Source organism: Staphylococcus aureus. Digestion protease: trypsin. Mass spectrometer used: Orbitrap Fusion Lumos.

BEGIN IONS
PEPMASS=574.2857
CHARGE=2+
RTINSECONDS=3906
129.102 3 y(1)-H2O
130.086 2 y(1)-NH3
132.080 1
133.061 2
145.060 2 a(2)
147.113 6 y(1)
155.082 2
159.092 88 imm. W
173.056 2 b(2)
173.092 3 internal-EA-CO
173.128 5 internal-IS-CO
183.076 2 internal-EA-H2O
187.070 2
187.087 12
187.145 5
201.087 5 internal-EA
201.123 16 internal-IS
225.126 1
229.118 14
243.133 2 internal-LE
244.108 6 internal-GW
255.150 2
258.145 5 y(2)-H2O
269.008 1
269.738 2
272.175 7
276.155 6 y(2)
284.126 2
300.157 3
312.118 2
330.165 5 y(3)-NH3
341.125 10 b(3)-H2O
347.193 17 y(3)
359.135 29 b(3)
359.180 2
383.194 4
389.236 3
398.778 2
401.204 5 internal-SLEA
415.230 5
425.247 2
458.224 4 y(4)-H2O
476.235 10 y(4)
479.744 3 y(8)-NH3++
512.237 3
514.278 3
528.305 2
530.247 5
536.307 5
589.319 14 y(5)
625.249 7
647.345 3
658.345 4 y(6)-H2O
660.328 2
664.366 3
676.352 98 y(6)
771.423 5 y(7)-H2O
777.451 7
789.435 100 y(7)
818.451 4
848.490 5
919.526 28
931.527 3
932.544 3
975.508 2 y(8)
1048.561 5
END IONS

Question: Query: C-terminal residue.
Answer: Lysine, symbol K.

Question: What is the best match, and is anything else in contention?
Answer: DGWISLEAEK, 0.99

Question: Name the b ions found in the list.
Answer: b2 and b3.

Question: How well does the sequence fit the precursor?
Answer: Theoretical m/z 574.2851; mass error +1.0 ppm.

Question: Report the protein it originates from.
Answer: Putative long chain fatty acid-CoA ligase VraA (bclA, A0A0D6GTD2), residues 153 to 162; it is shared, with other genes numbering 10.

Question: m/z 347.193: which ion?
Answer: The peak at m/z 347.193 is y(3): the last 3 residues (AEK), charge 1+.